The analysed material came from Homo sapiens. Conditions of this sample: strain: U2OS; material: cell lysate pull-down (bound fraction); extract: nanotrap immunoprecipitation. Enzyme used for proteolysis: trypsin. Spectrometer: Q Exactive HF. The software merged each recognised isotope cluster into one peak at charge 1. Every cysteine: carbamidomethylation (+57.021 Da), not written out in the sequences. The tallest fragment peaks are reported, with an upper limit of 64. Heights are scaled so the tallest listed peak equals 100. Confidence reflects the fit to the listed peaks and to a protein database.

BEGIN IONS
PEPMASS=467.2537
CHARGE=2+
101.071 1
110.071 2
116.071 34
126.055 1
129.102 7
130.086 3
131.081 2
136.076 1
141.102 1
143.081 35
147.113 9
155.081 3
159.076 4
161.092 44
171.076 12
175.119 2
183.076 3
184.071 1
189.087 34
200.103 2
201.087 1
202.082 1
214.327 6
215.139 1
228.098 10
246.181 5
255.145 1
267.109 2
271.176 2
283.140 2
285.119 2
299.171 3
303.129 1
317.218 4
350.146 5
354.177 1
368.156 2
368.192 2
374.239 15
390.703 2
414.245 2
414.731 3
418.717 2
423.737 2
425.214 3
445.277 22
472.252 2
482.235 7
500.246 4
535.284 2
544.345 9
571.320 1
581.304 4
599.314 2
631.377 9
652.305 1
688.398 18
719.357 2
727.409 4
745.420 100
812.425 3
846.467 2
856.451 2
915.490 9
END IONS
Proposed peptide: STGGSVAGAVK (99%)
Modified residues: none | Molecular formula: C38H68N12O15 | Bond coverage: 10 of 10 | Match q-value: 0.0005 | Source protein: Histone deacetylase 2 (HDAC2, Q92769) | Protein positions: 114-124 | Organism: Homo sapiens | Neutral mass: 932.493 Da | Order taken from the database: none
Peak labels: {"745.420": "y9", "161.092": "a2", "189.087": "b2", "445.277": "y5", "688.398": "y8", "374.239": "y4", "171.076": "b2-H2O", "228.098": "b3-H2O", "147.113": "y1", "544.345": "y6", "631.377": "y7", "129.102": "y1-H2O", "246.181": "y2", "159.076": "internal-TG", "317.218": "y3", "727.409": "y9-H2O", "130.086": "y1-NH3", "299.171": "internal-VAGA", "414.731": "y10-H2O 2+", "423.737": "y10 2+", "285.119": "b4-H2O", "200.103": "internal-AGA", "131.081": "internal-TG-CO", "846.467": "y10", "303.129": "b4", "202.082": "internal-GGS", "184.071": "internal-GGS-H2O"}